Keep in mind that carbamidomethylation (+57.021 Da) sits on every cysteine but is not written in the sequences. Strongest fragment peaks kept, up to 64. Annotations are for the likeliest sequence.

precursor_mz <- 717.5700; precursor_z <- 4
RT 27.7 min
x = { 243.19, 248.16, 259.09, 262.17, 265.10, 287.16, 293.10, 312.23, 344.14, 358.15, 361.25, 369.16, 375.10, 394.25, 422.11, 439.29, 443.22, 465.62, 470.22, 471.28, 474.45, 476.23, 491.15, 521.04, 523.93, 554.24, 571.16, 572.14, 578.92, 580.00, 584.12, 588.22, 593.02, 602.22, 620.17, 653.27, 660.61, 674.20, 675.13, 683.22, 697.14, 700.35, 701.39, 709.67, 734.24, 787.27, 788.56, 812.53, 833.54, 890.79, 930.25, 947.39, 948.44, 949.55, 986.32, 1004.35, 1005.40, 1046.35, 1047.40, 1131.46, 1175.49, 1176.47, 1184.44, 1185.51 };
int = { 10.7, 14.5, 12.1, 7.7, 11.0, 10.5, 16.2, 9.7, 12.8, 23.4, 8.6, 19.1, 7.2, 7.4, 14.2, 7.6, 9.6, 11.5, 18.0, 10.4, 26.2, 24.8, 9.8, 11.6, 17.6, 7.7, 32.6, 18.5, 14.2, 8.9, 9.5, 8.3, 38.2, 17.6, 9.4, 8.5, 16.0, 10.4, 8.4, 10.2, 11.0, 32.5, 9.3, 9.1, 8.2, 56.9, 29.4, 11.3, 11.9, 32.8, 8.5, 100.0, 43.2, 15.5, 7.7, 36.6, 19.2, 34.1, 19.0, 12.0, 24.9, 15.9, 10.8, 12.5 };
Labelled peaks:
947.39	y8
787.27	y7
948.44	y8 iso1
1046.35	y9
890.79	y15²⁺ or y24³⁺
571.16	y5
700.35	y6
1175.49	y10
369.16	y3
1047.40	y9 iso1
470.22	y4
523.93	y9²⁺ or y13³⁺
1176.47	y10 iso1
1185.51	b12-NH3
1131.46	y20²⁺
833.54	y14²⁺
312.23	y2
701.39	y6 iso1
734.24	y12²⁺
554.24	y5-NH3
394.25	y7²⁺
Best match: VVSGYTGGHTENPTYEEVCSETTGHR
Estimated confidence: 0.99
Other contenders: none in contention
Calculated mass: 2866.2464 Da
Error: +1.6 ppm
Intensity explained: 47%
Protein match: Peptide methionine sulfoxide reductase MsrA (msrA, P54154)
Organism: Bacillus subtilis
Measured neutral mass: 2866.251 Da
Residues whose order the peaks leave open: V1-T6, G7-N12, P13-T14, Y15-E16, H25-R26

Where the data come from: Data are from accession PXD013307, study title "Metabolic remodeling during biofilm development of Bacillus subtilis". In terms of species, the sample is from Bacillus subtilis subsp. subtilis NCIB 3610 = ATCC 6051 = DSM 10. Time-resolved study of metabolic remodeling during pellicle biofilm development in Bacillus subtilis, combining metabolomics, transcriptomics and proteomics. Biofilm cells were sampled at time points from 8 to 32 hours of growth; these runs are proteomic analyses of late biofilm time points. Recorded for this sample: strain: NCIB 3610; material: pellicle biofilm cells; time: 28 h. enzyme=trypsin. Frag. method: HCD. Fragment masses are of low resolution, good to about 0.5 m/z.